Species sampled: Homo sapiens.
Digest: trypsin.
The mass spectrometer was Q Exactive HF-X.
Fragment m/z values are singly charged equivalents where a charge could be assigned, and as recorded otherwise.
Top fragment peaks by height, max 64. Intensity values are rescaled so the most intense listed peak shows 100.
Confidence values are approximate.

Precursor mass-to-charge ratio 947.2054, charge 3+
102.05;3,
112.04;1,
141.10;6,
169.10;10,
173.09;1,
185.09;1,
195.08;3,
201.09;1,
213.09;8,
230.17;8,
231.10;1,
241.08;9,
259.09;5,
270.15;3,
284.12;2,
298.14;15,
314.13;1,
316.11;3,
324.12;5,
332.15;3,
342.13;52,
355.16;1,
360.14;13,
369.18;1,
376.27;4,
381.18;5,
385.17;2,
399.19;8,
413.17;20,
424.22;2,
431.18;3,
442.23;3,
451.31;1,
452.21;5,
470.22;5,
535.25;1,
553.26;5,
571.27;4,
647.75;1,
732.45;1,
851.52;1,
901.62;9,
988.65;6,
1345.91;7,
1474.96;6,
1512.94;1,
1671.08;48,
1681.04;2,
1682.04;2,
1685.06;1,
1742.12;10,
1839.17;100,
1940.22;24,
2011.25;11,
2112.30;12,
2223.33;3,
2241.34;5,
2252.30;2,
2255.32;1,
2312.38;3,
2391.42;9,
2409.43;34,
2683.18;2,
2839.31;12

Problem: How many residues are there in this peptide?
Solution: Peptide length = 21 residues.

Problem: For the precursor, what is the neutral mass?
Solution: Applying (m/z − 1.00728) × 3 yields 2838.594 Da.

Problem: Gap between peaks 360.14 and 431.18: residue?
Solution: The residue matching the gap of 71.04 is alanine (A), residue mass 71.04.

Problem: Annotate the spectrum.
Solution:
102.05,a1
141.10,internal AP-CO
169.10,internal AP
173.09,internal TA
185.09,internal SP
201.09,internal AE
230.17,whole tag
231.10,a2
241.08,b2-H2O
259.09,b2
270.15,internal TAP
298.14,internal PAE
332.15,a3
342.13,b3-H2O
360.14,b3
369.18,internal APAE
376.27,y1
399.19,internal ETAP
413.17,b4-H2O
431.18,b4
451.31,y4(2+)
470.22,internal PAETA
571.27,internal PAETAT
851.52,internal PAPVEK(tmt)
901.62,y4
988.65,y5
1345.91,y6
1474.96,y7
1671.08,y9
1742.12,y10
1839.17,y11
1940.22,y12
2011.25,y13
2112.30,y14
2223.33,y15-H2O
2241.34,y15
2312.38,y16
2391.42,y17-H2O
2409.43,y17

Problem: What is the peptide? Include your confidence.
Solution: (ac)-SETAPAETATPAPVEK(tmt)SPAK(tmt)K(tmt) 99%

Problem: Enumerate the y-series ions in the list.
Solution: y1, y4, y5, y6, y7, y9, y10, y11, y12, y13, y14, y15, y16 and y17.

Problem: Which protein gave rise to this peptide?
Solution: Histone H1.5 (H1-5, P16401), residues 2 to 22.